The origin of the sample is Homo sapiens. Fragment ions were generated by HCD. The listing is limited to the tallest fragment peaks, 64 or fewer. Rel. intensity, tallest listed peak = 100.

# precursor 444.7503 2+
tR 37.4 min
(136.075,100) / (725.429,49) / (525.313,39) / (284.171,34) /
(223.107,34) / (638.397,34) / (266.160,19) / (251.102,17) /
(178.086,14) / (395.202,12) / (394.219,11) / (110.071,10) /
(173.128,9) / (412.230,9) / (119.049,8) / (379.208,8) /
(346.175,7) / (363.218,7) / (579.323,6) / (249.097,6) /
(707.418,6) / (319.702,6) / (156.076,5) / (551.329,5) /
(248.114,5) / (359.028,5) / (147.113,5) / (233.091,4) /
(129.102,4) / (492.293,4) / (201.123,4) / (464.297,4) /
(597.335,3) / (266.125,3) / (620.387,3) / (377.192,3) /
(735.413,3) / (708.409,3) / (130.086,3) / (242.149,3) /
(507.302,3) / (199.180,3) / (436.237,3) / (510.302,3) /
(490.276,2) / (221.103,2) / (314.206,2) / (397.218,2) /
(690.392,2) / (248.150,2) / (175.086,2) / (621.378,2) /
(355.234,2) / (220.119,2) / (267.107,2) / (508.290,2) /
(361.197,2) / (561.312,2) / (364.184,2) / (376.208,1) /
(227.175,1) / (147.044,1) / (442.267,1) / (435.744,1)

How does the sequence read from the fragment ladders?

Precursor at m/z 444.7503 and 2+, hence neutral mass 887.486 Da.

The y series goes from the C-terminus, and its starting value is water plus a proton (19.018):
y1 147.113: +128.095 = K
y2 284.171: +137.058 = H
y3 412.230: +128.059 = Q
y4 525.313: +113.083 = L/I
y5 638.397: +113.084 = L/I
y6 725.429: +87.032 = S
From the final y ion to the whole peptide (MH+): 163.06 = Y

b ladder (N-terminus first), start = proton (1.007):
b2 251.102: +250.095 = possibly S + Y
b3 364.184: +113.082 = L/I

Match = YSILQHK, mass (calc.) = 887.487 Da. Note that the steps do not separate L from I.

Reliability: very strong
Fragment assignments: H immonium = 110.071; y1-18 = 129.102; y1-17 = 130.086; Y immonium = 136.075; y1 = 147.113; internal-SI-28 = 173.128; internal-IL-28 = 199.180; internal-SI = 201.123; a2 = 223.107; internal-IL = 227.175; b2-18 = 233.091; internal-LQ = 242.149; b2 = 251.102; internal-QH = 266.125; y2-18 = 266.160; y2 = 284.171; internal-SIL = 314.206; y5^2 = 319.702; b3-18 = 346.175; internal-ILQ = 355.234; y6^2 = 363.218; b3 = 364.184; internal-LQH = 379.208; y3-18 = 394.219; y3-17 = 395.202; y3 = 412.230; precursor-18^2 = 435.744; precursor-17^2 = 436.237; internal-SILQ = 442.267; internal-ILQH = 492.293; y4-18 = 507.302; y4-17 = 508.290; y4 = 525.313; y5 = 638.397; y6-18 = 707.418; y6-17 = 708.409; y6 = 725.429